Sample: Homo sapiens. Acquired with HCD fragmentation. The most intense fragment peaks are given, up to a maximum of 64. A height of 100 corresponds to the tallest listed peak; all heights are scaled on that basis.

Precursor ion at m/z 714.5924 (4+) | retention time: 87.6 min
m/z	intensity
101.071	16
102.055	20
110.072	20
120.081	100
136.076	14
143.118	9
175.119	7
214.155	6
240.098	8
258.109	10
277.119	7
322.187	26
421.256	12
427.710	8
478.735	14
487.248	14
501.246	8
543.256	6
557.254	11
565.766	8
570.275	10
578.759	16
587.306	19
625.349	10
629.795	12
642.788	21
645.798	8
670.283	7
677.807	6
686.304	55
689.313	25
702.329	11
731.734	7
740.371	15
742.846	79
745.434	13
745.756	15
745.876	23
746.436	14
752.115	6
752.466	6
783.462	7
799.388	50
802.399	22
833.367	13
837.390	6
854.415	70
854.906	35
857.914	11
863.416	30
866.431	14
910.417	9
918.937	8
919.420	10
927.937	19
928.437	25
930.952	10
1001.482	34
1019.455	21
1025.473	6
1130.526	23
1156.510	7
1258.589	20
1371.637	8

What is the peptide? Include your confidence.
ALHVGFDNFEQLLSGAHWMDQHFR (confident)

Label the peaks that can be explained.
175.12 -> y1, 587.31 -> y4, 702.33 -> y5, 833.37 -> y6, 1019.46 -> y7, 1156.51 -> y8, 578.76 -> y8^2+, 642.79 -> y10^2+, 686.30 -> y11^2+, 742.85 -> y12^2+, 799.39 -> y13^2+, 863.42 -> y14^2+, 927.94 -> y15^2+, 322.19 -> b3, 421.26 -> b4, 625.35 -> b6, 740.37 -> b7, 854.42 -> b8, 427.71 -> b8^2+, 1001.48 -> b9, 501.25 -> b9^2+, 1130.53 -> b10, 565.77 -> b10^2+, 1258.59 -> b11, 629.80 -> b11^2+, 570.28 -> y4-NH3, 854.91 -> y14-NH3^2+, 919.42 -> y15-NH3^2+, 837.39 -> b8-NH3, 557.25 -> b10-NH3^2+, 240.10 -> internal EQ-H2O, 258.11 -> internal EQ, 277.12 -> internal FE, 101.07 -> immonium Q, 102.06 -> immonium E, 110.07 -> immonium H, 120.08 -> immonium F, 928.44 -> y15^2+ isotope

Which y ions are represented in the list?
y1, y4, y5, y6, y7, y8, y10, y11, y12, y13, y14 and y15.

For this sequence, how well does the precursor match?
Error in ppm: +0.2 (calculated m/z 714.5922).

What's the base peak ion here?
The ion observed at m/z 120.081 is immonium F. It represents the immonium ion of phenylalanine.